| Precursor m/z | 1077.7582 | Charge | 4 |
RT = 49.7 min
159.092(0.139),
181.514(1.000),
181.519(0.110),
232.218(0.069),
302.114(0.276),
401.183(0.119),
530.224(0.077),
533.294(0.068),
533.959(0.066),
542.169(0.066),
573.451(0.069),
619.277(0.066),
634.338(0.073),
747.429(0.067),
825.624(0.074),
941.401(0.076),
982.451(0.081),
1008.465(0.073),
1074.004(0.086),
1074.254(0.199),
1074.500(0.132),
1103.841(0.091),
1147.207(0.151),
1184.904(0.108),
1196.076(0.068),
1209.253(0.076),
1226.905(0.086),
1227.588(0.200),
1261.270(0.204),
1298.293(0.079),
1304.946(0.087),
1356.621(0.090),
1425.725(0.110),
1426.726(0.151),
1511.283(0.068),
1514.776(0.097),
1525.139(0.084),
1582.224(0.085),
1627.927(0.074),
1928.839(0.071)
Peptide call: WDVETGALLQEQQVHEDAIQDMQMSPDETHVITASLDK (60%)
Peak identities:
- 159.092: imm. W
- 302.114: b2
- 401.183: b3
- 530.224: b4
- 533.294: y5
- 634.338: y6
- 747.429: y7
- 1425.725: y13
- 1426.726: y13 isotope

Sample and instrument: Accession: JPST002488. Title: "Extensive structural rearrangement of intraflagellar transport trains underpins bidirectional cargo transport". Sampled organism(s): Chlamydomonas reinhardtii. Deciliated cilia cross-linked in situ with 1 mM DSSO, acetone precipitated, reduced, alkylated, digested with trypsin/LysC, C18 desalted, fractionated by Superdex 30 size exclusion chromatography; Orbitrap Eclipse LC-MS with FAIMS at several compensation voltages. The sample: strain: CC-4422 (dhc1b-3, mt+); genotype: dhc1b-3 temperature-sensitive dynein-2 heavy chain mutant; material: cilia; treatment: 34 °C for 10 hours, in situ DSSO cross-linking; medium: Tris-acetate-phosphate (TAP); extract: DSSO cross-linked peptides, size exclusion chromatography fraction; fraction: SEC B2. The protein sample was treated with trypsin for digestion. Which instrument? Orbitrap Eclipse.